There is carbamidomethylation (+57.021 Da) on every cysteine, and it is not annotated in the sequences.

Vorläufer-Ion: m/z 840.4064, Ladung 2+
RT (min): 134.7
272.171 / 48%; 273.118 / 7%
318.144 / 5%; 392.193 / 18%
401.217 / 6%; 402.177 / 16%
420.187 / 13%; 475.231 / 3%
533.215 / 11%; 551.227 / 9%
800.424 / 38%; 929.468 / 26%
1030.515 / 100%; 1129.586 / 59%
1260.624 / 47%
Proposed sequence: SGAGFMVTEGTQIEPR [secure, 99%]
Mods: none
Theoretical neutral mass: 1678.7985 Da
Mass error: -0.1 ppm
Matched intensity: 98%
Cleavages seen: 8 of 15
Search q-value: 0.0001
Protein: NADH-dependent flavin oxidoreductase, Oye family (PP_2486, Q88K07)
Observed mass: 1678.798 Da
Fragment assignments:
272.171 / 48% y2; 273.118 / 7% b4
318.144 / 5% none; 392.193 / 18% a5
401.217 / 6% y3; 402.177 / 16% b5-18
420.187 / 13% b5; 475.231 / 3% none
533.215 / 11% b6-18; 551.227 / 9% b6
800.424 / 38% y7; 929.468 / 26% y8
1030.515 / 100% y9; 1129.586 / 59% y10
1260.624 / 47% y11

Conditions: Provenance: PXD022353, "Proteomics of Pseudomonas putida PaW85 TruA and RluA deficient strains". The sample was prepared from Pseudomonas putida KT2440. Cleavage enzyme: trypsin. MS used: LTQ Orbitrap XL.